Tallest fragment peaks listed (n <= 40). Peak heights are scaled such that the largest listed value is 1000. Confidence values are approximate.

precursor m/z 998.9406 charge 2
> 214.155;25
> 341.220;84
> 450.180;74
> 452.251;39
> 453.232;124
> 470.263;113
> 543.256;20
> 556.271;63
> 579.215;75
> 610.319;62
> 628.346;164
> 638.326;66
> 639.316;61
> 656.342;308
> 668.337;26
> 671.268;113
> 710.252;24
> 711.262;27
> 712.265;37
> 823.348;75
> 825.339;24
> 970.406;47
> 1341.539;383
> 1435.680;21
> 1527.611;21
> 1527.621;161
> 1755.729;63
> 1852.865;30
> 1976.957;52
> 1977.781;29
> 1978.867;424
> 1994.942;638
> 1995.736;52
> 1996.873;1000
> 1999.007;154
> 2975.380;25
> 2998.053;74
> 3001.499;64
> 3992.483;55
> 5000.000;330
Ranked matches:
- QLVEWPC[Carbamidomethyl]NFLMEC[Carbamidomethyl]DR [99%]
Mods: carbamidomethylation on C7 and carbamidomethylation on C13
Chemical formula: C86H129N23O26S3
Share of listed intensity explained: 57%
Cleavages seen: 9 of 14
Measured neutral mass: 1995.867 Da
Order taken from the database: Q1-L2, P6-N8, C13-R15
Fragment annotation: 450.180 y3 | 579.215 y4 | 710.252 y5 | 823.348 y6 | 970.406 y7 | 1341.539 y10 | 671.268 y10++ | 1527.621 y11 | 1755.729 y13 | 341.220 b3 | 470.263 b4 | 656.342 b5 | 452.251 b4-H2O | 453.232 b4-NH3 | 638.326 b5-H2O | 639.316 b5-NH3 | 214.155 a2 | 628.346 a5 | 1996.873 prec

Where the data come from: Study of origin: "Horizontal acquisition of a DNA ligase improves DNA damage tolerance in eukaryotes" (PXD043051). Source organism: Adineta vaga. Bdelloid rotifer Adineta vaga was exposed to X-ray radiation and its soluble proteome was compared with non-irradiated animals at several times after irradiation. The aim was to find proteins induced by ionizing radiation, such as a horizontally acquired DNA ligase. Sample conditions: material: whole animal soluble protein extract. Digestion of the proteins employed trypsin. The mass spectrometer used for acquisition was timsTOF Pro.